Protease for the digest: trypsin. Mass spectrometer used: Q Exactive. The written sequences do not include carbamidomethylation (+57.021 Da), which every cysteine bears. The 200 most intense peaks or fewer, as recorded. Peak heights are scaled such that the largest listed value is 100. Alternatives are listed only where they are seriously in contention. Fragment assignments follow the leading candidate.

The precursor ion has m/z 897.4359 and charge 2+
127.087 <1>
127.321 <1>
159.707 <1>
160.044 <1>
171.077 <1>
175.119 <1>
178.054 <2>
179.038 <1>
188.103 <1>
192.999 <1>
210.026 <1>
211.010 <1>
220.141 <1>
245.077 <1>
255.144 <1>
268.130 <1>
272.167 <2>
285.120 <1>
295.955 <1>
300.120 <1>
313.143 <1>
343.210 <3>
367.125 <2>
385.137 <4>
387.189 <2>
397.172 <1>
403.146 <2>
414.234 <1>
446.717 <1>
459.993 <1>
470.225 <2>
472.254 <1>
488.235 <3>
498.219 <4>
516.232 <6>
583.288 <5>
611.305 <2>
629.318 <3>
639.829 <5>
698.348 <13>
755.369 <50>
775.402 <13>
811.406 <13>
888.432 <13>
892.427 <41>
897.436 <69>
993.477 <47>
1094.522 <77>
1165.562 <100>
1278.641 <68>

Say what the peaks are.
175.119	y1 +R
343.210	y3 +AP
472.254	y4 +E
698.348	y6 +PE
755.369	y7 +G
892.427	y8 +H
446.717	y8^2
993.477	y9 +T
1094.522	y10 +T
1165.562	y11 +A
583.288	y11^2
1278.641	y12 +L
639.829	y12^2
775.402	y15^2 +TGL
245.077	b2 +ED
403.146	b4 +TG
516.232	b5 +L
629.318	b6 +L
255.144	y2-NH3
488.235	y9-H2O^2
385.137	b4-H2O
498.219	b5-H2O
611.305	b6-H2O
888.432	precursor-H2O^2
897.436	precursor^2
387.189	internal DTGL

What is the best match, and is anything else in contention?
EDTGLLATTHGPEEAPR
P(correct): 99%

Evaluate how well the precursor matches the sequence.
The m/z should be 897.4369 in theory, so the error is -1.1 ppm.